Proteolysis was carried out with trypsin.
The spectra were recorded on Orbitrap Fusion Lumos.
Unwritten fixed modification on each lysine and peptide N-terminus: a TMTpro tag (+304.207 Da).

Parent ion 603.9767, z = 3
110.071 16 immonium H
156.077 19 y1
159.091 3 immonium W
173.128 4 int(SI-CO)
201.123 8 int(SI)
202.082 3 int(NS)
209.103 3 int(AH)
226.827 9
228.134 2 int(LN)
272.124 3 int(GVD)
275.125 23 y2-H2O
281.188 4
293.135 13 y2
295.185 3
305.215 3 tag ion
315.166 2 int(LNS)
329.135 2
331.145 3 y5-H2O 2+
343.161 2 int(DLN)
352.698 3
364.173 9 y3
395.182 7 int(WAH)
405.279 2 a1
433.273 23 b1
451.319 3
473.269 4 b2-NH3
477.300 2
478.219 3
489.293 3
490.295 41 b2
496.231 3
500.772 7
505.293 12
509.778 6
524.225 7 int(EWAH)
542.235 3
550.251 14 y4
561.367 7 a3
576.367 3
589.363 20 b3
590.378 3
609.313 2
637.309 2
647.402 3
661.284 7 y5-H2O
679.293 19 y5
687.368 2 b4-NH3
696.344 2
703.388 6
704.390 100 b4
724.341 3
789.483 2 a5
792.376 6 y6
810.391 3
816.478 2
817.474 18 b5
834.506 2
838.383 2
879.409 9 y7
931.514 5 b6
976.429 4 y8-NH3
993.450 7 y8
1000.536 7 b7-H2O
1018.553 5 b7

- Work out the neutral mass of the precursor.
  It is 1808.908 Da, since (m/z − 1.00728) × 3 gives that value.

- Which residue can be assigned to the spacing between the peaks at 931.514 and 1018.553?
  The step is 87.039; serine (S) has residue mass 87.032 and matches it.

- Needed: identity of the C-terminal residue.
  H, that is, histidine.

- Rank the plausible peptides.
    QGVDLNSIEWAHH, probability 99%

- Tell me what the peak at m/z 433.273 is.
  The peak at m/z 433.273 belongs to b1, i.e. the first residue (Q), charge 1+.